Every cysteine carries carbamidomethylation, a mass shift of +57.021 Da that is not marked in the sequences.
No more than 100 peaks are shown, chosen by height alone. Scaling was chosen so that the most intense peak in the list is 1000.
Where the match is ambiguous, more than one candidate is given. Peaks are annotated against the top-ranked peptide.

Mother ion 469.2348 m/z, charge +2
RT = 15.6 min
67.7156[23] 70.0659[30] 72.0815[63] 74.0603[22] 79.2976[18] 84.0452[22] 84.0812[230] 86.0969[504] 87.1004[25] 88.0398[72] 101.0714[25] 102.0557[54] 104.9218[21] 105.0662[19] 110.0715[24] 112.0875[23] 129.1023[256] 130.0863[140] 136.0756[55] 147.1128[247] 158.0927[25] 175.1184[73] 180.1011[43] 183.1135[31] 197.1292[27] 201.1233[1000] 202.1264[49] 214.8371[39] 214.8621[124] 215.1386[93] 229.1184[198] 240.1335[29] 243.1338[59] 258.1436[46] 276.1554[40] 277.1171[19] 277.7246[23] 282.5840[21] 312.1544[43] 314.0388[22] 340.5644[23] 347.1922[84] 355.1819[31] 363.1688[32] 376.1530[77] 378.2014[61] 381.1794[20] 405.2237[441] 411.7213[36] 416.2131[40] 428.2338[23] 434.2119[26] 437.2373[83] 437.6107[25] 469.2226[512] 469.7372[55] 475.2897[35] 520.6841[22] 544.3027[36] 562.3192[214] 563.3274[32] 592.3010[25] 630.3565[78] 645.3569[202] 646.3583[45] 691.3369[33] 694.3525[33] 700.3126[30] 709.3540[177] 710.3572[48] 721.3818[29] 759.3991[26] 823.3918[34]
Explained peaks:
- 147.11: y1 +K
- 276.16: y2 +E
- 347.19: y3 +A
- 475.29: y4 +K
- 562.32: y5 +S
- 709.35: y6 +M[Oxidation]
- 355.18: y6++
- 411.72: y7++ +L
- 229.12: b2 +DL
- 376.15: b3 +M[Oxidation]
- 129.10: y1-H2O
- 130.09: y1-NH3
- 258.14: y2-H2O
- 645.36: y6-CH4SO
- 312.15: b3-CH4SO
- 88.04: a1
- 201.12: a2
- 437.24: p-CH4SO++
- 363.17: int M[Oxidation]SK
- 416.21: int SKAE
- 84.05: imm(E-H2O)
- 84.08: imm(K-NH3)
- 86.10: imm(L/I)
- 102.06: imm(E)
- 87.10: imm(L/I) iso1
- 202.13: a2 iso1
- 563.33: y5 iso1
- 646.36: y6-CH4SO iso1
- 710.36: y6 iso1
First choice: DLM[Oxidation]SKAEK, 99%
PTMs: oxidation on M3
Precursor error: -3.8 ppm
Share of listed intensity explained: 62%
Bond coverage: 7 of 7
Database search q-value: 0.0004
Protein match: Phosphoglycerate kinase 1 (PGK1, P00558)
Protein positions: 268-275
Organism: Homo sapiens
Precursor neutral mass: 936.455 Da

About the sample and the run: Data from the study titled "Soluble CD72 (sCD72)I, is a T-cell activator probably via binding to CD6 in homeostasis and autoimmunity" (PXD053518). The specimen is from Homo sapiens. The study looks for the receptor of soluble CD72 on activated human CD4+ T cells. V5-tagged sCD72 was cross-linked to activated CD4+ T cells from healthy donors, pulled down with anti-V5 beads, and compared with a control pull-down by in-gel digestion and LC-MS/MS. Conditions of this sample: material: activated CD4+ T cells; clinical group: healthy; extract: anti-V5 immunoprecipitation, in-gel tryptic digest. Digestion was done with trypsin. Acquisition details: instrument Q Exactive HF, fragmentation HCD.